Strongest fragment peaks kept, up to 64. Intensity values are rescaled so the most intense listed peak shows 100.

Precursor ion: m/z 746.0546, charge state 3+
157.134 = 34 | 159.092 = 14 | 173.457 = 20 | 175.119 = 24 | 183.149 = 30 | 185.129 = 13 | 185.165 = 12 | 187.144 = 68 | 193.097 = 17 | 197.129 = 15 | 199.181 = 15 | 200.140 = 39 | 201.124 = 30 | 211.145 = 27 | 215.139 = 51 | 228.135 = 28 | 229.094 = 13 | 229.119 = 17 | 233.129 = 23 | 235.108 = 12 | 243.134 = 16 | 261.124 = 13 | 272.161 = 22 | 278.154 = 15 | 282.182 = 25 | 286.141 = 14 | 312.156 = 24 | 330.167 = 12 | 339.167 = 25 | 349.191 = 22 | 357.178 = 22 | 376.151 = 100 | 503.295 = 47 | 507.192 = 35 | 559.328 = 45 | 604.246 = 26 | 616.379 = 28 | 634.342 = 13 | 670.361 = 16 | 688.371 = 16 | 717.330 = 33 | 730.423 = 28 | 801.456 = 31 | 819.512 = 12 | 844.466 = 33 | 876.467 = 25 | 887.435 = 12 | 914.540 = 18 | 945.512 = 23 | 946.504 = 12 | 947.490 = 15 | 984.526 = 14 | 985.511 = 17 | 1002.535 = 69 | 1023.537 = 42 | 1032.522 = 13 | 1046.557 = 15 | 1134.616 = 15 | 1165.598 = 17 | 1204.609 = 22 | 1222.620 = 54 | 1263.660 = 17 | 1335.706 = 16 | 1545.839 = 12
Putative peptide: ALPYDMPIIGYGTNNINTLR (secure, 99%)
Explained intensity: 42%
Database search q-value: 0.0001
Protein: Alpha-1,4 glucan phosphorylase (glgP, D5RDL7)
Species: Fusobacterium nucleatum
Labelled peaks:
157.134 = 34 a2 | 159.092 = 14 ? | 173.457 = 20 ? | 175.119 = 24 y1 | 183.149 = 30 ? | 185.129 = 13 b2 | 185.165 = 12 ? | 187.144 = 68 ? | 193.097 = 17 ? | 197.129 = 15 ? | 199.181 = 15 ? | 200.140 = 39 ? | 201.124 = 30 ? | 211.145 = 27 ? | 215.139 = 51 ? | 228.135 = 28 ? | 229.094 = 13 ? | 229.119 = 17 ? | 233.129 = 23 ? | 235.108 = 12 ? | 243.134 = 16 ? | 261.124 = 13 ? | 272.161 = 22 ? | 278.154 = 15 ? | 282.182 = 25 b3 | 286.141 = 14 ? | 312.156 = 24 ? | 330.167 = 12 ? | 339.167 = 25 ? | 349.191 = 22 ? | 357.178 = 22 ? | 376.151 = 100 PYD internal | 503.295 = 47 y4 | 507.192 = 35 PYDM internal | 559.328 = 45 ? | 604.246 = 26 PYDMP internal | 616.379 = 28 y5 | 634.342 = 13 ? | 670.361 = 16 ? | 688.371 = 16 ? | 717.330 = 33 PYDMPI internal | 730.423 = 28 y6 | 801.456 = 31 ? | 819.512 = 12 ? | 844.466 = 33 y7 | 876.467 = 25 ? | 887.435 = 12 ? | 914.540 = 18 ? | 945.512 = 23 y8 | 946.504 = 12 ? | 947.490 = 15 ? | 984.526 = 14 y9-H2O | 985.511 = 17 y9-NH3 | 1002.535 = 69 y9 | 1023.537 = 42 ? | 1032.522 = 13 ? | 1046.557 = 15 ? | 1134.616 = 15 ? | 1165.598 = 17 y10 | 1204.609 = 22 y11-H2O | 1222.620 = 54 y11 | 1263.660 = 17 ? | 1335.706 = 16 y12 | 1545.839 = 12 y14

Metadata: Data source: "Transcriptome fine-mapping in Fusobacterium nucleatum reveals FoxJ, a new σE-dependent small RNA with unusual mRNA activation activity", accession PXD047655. The sample under study is from Fusobacterium nucleatum subsp. nucleatum ATCC 23726. Protease: trypsin. How were the spectra acquired? On Orbitrap Fusion, using HCD.